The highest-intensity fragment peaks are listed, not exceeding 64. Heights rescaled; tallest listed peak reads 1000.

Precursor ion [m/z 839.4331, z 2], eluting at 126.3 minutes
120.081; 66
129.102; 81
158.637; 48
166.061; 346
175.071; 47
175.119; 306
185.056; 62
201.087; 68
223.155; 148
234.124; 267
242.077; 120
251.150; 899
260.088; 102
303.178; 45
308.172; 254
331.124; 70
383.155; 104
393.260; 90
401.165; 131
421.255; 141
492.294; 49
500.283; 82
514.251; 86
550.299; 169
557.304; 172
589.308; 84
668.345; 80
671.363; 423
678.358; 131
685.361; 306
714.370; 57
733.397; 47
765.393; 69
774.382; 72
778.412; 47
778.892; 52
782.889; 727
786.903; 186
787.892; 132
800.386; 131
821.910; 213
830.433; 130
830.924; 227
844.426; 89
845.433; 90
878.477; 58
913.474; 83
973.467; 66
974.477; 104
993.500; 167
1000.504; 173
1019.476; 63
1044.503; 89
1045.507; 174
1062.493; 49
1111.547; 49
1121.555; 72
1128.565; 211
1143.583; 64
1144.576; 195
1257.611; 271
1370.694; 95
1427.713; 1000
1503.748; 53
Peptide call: IHGLEQSLDQGPLDR (99%)
PTMs: none
Intensity explained: 61%
Backbone bonds with an ion: 12 of 14
Observed mass: 1676.852 Da
Order not fixed by the main ion series: P12-D14
Annotation: 175.12 = y1 | 223.16 = a2 | 251.15 = b2 | 308.17 = b3 | 393.26 = a4 | 421.26 = b4 | 500.28 = y4 | 550.30 = b5 | 557.30 = y5 | 678.36 = b6 | 685.36 = y6 | 765.39 = b7 | 774.38 = y14-NH3 2+ | 782.89 = y14 2+ | 800.39 = y7 | 830.43 = prec-H2O 2+ | 830.92 = prec-NH3 2+ | 878.48 = b8 | 913.47 = y8 | 993.50 = b9 | 1000.50 = y9 | 1111.55 = y10-NH3 | 1121.56 = b10 | 1128.57 = y10 | 1257.61 = y11 | 1370.69 = y12 | 1427.71 = y13 | 1503.75 = b14
Probably co-isolated: DTTTIVAEGNEAAVGAR [z=2] - 303.18 = y3 | 844.43 = y9 | 973.47 = y10 | 1044.50 = y11 | 1143.58 = y12

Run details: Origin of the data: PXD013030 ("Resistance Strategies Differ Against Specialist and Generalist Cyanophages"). Recorded for this sample: organism: Synechococcus; treatment: cyanophage infection. Cleavage enzyme: trypsin. The measurements used Q Exactive as the mass spectrometer and HCD for fragmentation.